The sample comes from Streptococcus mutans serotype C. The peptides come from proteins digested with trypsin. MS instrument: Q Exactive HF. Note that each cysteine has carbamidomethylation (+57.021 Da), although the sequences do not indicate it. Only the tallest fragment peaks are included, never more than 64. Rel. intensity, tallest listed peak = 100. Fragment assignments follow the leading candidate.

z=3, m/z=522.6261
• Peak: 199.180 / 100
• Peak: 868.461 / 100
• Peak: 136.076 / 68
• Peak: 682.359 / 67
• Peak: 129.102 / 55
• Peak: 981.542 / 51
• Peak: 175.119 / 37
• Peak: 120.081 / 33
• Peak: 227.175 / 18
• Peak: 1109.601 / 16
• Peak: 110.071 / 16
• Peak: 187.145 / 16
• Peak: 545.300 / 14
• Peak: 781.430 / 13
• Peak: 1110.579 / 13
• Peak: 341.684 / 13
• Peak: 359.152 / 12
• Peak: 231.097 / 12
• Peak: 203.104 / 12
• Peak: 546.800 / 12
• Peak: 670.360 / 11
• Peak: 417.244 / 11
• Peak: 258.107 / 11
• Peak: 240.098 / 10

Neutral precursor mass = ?
1564.856 Da, found by subtracting 1.00728 from the m/z and multiplying the difference by 3.

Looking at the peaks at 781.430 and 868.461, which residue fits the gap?
The step is 87.031; serine (S) has residue mass 87.032 and matches it.

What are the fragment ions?
a2 = 199.180, y7 = 868.461, y5 = 682.359, y8 = 981.542, y1 = 175.119, b2 = 227.175, y9 = 1109.601, imm H = 110.071, y4 = 545.300, y6 = 781.430, y5^2+ = 341.684, internal-TE = 231.097, internal-TE-CO = 203.104, y3 = 417.244, internal-EQ = 258.107, internal-EQ-H2O = 240.098

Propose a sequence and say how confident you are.
ILTEQLSVHQIER, probability 0.99

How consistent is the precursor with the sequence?
The calculated value is m/z 522.6264, and the resulting error is -0.5 ppm.

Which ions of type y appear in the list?
y1, y3, y4, y5, y6, y7, y8 and y9.

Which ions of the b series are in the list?
b2.

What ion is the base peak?
m/z 199.180 is labelled a2, which refers to the first 2 residues (IL), charge 1+, minus CO.